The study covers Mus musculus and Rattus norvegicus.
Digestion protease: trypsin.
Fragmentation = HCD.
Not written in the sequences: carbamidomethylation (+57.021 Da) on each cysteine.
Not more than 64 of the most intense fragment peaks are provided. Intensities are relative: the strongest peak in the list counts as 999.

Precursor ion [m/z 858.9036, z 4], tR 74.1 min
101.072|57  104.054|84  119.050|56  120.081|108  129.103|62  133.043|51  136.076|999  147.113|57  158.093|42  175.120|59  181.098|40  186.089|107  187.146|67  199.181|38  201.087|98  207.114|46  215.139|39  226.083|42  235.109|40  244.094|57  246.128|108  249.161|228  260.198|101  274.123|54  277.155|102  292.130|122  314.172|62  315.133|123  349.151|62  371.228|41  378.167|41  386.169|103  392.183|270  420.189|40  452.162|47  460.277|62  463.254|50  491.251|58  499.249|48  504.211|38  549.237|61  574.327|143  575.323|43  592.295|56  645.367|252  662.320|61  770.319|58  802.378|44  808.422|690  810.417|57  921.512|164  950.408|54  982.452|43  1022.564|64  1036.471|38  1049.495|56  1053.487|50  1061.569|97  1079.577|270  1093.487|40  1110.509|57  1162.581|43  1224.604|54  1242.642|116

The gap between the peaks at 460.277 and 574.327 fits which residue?
The observed gap, 114.050, agrees with the residue mass of asparagine (N), 114.043.

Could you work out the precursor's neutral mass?
3431.585 Da, where the mass equals 4 times (m/z − 1.00728).

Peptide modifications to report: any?
No modification to report.

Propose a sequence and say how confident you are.
* LYDVTFENAGMYQCIAENAYGTIYANAELK 0.99

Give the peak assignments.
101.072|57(immonium Q)  104.054|84(immonium M)  119.050|56(unknown)  120.081|108(immonium F)  129.103|62(y1-H2O)  133.043|51(immonium C(cam))  136.076|999(immonium Y)  147.113|57(y1)  158.093|42(internal NA-CO)  175.120|59(unknown)  181.098|40(unknown)  186.089|107(internal NA)  187.146|67(internal TI-CO)  199.181|38(unknown)  201.087|98(internal AE)  207.114|46(internal AY-CO)  215.139|39(internal TI)  226.083|42(internal EN-H2O)  235.109|40(internal AY)  244.094|57(internal EN)  246.128|108(internal CI-CO)  249.161|228(a2)  260.198|101(y2)  274.123|54(internal CI)  277.155|102(b2)  292.130|122(internal YQ)  314.172|62(internal IAE)  315.133|123(internal ENA)  349.151|62(internal NAY)  371.228|41(y3-H2O)  378.167|41(internal YDV)  386.169|103(internal AENA)  392.183|270(b3)  420.189|40(internal YANA)  452.162|47(internal YQC)  460.277|62(y4)  463.254|50(a4)  491.251|58(b4)  499.249|48(unknown)  504.211|38(unknown)  549.237|61(unknown)  574.327|143(y5)  575.323|43(unknown)  592.295|56(b5)  645.367|252(y6)  662.320|61(unknown)  770.319|58(unknown)  802.378|44(unknown)  808.422|690(y7)  810.417|57(unknown)  921.512|164(y8)  950.408|54(unknown)  982.452|43(b8)  1022.564|64(y9)  1036.471|38(b9-NH3)  1049.495|56(unknown)  1053.487|50(b9)  1061.569|97(y10-H2O)  1079.577|270(y10)  1093.487|40(b10-NH3)  1110.509|57(b10)  1162.581|43(unknown)  1224.604|54(unknown)  1242.642|116(y11)

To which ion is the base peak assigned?
That's immonium Y at m/z 136.076, in other words the immonium ion of tyrosine.

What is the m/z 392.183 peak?
Identity of m/z 392.183: b3 - the first 3 residues (LYD), charge 1+.

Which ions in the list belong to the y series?
y1, y2, y4, y5, y6, y7, y8, y9, y10 and y11.

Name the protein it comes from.
Contactin-1 (Cntn1, Q63198, Rattus norvegicus), residues 378 to 407.